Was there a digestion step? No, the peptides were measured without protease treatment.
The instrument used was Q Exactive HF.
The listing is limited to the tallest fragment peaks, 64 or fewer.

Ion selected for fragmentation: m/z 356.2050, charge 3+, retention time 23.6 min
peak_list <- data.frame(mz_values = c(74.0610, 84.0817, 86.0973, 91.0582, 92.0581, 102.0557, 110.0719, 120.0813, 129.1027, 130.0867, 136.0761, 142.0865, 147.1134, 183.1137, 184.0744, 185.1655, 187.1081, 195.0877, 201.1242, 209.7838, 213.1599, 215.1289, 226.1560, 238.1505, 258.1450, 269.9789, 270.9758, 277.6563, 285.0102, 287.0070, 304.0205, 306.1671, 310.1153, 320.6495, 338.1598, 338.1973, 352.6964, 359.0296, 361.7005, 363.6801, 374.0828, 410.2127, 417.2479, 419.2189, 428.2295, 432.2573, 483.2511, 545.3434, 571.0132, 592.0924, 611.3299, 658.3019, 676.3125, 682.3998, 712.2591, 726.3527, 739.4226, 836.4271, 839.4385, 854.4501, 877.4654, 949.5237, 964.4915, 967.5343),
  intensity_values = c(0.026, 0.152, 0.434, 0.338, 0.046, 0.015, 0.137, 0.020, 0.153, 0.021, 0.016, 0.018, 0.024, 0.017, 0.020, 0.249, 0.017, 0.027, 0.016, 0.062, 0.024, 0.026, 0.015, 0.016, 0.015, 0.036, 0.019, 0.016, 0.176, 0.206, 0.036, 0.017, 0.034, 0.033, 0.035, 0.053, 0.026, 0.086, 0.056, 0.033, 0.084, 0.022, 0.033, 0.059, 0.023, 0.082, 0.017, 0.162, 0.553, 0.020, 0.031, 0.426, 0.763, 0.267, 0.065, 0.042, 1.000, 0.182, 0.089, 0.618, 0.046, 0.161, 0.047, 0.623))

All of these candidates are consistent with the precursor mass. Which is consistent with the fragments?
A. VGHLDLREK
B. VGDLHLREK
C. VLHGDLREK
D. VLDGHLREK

Answer: D, VLDGHLREK.

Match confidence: almost certain, 99%
Fragment annotation:
y6+: 739.4226
y8+: 967.5343
y7+: 854.4501
imm. L/I: 86.0973
y5+: 682.3998
a2+: 185.1655
y4+: 545.3434
y8-H2O+: 949.5237
y1-H2O+: 129.1027
imm. K-NH3: 84.0817
imm. H: 110.0719
y3+: 432.2573
y7-NH3++: 419.2189
y6-NH3++: 361.7005
int DGH: 310.1153
int GH: 195.0877
y1++: 74.0610
y1+: 147.1134
b2+: 213.1599
y1-NH3+: 130.0867
y2-H2O+: 258.1450
imm. E: 102.0557